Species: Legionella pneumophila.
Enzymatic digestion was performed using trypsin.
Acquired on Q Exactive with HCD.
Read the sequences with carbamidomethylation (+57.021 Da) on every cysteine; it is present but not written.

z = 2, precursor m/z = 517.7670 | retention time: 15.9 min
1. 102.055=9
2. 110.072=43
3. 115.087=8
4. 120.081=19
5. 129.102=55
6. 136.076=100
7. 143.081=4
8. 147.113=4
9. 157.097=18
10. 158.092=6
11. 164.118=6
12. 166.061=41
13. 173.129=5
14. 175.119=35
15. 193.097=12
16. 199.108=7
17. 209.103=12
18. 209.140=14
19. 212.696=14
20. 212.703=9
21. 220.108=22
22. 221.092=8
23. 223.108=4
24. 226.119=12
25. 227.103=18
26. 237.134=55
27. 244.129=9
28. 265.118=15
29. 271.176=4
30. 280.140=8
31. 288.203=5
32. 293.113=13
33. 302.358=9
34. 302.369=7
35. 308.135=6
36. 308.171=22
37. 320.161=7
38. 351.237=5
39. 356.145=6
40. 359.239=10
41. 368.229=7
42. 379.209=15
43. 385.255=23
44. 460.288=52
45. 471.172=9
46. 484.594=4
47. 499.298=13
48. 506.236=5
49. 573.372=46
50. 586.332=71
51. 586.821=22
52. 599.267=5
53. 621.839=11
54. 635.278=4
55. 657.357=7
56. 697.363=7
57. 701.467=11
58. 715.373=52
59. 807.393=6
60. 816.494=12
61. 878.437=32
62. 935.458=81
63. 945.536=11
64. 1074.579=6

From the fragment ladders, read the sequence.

In neutral form, the 2+ precursor at m/z 517.7670 has a mass of 1033.519 Da.

y ladder, read from the C-terminal end, beginning with water plus a proton (19.018):
y1 175.119: +156.101 = R
y2 288.203: +113.084 = L/I
y3 385.255: +97.052 = P
y4 499.298: +114.043 = N
y5 586.332: +87.034 = S
y6 715.373: +129.041 = a gap consistent with E
y7 878.437: +163.064 = Y
y8 935.458: +57.021 = G
What remains between the final y ion and the whole peptide (MH+)? 99.07 = V

b series, N-terminal end first, starting from the mass of a proton (1.007):
b 157.097: +156.090 = a gap consistent with R, or G + V
b 320.161: +163.064 = Y

Combined: VGY{129.041}SNPLR. These steps give only the mass of each gap. Each L may be isoleucine.

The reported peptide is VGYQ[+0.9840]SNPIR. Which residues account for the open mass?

The gap of 129.041 is Q[+0.9840], calculated 129.043.
Peptide mass: 1033.519 Da (calculated).

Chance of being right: 99%
Fragment assignments: y1 = 175.12, y2 = 288.20, y3 = 385.26, y4 = 499.30, y5 = 586.33, y6 = 715.37, y7 = 878.44, y8 = 935.46, b2 = 157.10, b3 = 320.16, y1-17 = 158.09, y2-17 = 271.18, y3-17 = 368.23, y6-18 = 697.36, a2 = 129.10, internal-GY-28 = 193.10, internal-GY = 221.09, internal-YQ[+0.9840]-28 = 265.12, internal-YQ[+0.9840] = 293.11, imm Y = 136.08